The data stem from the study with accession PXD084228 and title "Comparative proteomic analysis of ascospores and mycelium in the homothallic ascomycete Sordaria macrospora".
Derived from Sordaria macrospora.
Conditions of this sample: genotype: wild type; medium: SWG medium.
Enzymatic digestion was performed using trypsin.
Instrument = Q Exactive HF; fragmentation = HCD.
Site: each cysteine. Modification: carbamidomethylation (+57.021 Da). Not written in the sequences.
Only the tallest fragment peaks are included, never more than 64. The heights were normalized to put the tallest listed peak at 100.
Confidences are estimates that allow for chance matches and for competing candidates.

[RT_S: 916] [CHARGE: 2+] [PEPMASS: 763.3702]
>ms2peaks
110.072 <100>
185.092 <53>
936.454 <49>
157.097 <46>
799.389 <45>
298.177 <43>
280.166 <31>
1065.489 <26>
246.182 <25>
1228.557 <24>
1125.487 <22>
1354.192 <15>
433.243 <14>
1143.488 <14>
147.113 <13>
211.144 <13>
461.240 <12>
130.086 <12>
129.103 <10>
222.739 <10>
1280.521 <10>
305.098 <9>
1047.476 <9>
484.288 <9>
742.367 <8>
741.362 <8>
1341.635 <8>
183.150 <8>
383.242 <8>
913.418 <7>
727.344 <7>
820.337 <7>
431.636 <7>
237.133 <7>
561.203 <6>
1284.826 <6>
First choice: SPLYEHGEETHVK (secure, 99%)
Mods: none
Chemical formula: C67H100N18O23
Mass error: +3.3 ppm
Matched intensity: 89%
Bonds covered: 11 of 12
From protein: ACT domain-containing protein (SMACR_02388, A0A8S8ZRP7)
Location: 292-304
Species: Sordaria macrospora
Measured neutral mass: 1524.726 Da
Order not shown by the fragments: S1-P2
Assigned peaks:
m/z 110.07: imm H
m/z 129.10: y_1-H2O
m/z 130.09: y_1-NH3
m/z 147.11: y_1
m/z 157.10: a_2
m/z 183.15: int(PL-CO)
m/z 185.09: b_2
m/z 211.14: int(PL)
m/z 237.13: int(HV)
m/z 246.18: y_2
m/z 280.17: b_3-H2O
m/z 298.18: b_3
m/z 383.24: y_3
m/z 433.24: a_4
m/z 461.24: b_4
m/z 484.29: y_4
m/z 727.34: b_6
m/z 742.37: y_6
m/z 799.39: y_7
m/z 913.42: b_8
m/z 936.45: y_8
m/z 1047.48: y_9-H2O
m/z 1065.49: y_9
m/z 1125.49: b_10-H2O
m/z 1143.49: b_10
m/z 1228.56: y_10
m/z 1341.64: y_11